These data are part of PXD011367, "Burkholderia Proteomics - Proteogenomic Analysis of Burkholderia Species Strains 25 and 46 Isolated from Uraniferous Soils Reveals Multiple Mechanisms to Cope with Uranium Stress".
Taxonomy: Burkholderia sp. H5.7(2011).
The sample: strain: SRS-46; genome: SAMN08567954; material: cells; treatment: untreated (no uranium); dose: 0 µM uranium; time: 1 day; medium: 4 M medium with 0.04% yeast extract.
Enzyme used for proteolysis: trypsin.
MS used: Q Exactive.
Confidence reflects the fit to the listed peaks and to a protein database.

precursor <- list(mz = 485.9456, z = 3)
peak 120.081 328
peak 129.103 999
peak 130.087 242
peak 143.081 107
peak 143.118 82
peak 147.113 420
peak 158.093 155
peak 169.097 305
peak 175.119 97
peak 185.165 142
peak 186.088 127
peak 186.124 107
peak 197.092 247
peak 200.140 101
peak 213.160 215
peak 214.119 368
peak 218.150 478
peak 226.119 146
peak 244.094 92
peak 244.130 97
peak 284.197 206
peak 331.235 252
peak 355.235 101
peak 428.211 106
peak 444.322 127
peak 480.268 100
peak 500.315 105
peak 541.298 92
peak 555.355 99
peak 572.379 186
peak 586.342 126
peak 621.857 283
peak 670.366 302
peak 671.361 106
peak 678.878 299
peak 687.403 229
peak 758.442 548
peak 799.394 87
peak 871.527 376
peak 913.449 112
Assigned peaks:
- 147.113: y1
- 218.150: y2
- 331.235: y3
- 444.322: y4
- 572.379: y5
- 687.403: y6
- 758.442: y7
- 871.527: y8
- 500.315: y9^2
- 586.342: y11^2
- 621.857: y12^2
- 678.878: y13^2
- 214.119: b2
- 129.103: y1-H2O
- 130.087: y1-NH3
- 200.140: y2-H2O
- 555.355: y5-NH3
- 197.092: b2-NH3
- 186.124: a2
- 480.268: precursor-NH3^3
- 158.093: int NA-CO
- 186.088: int NA
- 244.094: int DQ
- 244.130: int DK
- 355.235: int QLL
Peptide: VNAGDKLADQLLAK (99%)
Calculated monoisotopic mass: 1454.8093 Da
Share of listed intensity explained: 72%
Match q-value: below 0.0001
Protein match: Glutamate synthase subunit beta (gltD, A0A107E150)
Residues: 280-293
Residues whose order the peaks leave open: G4-D5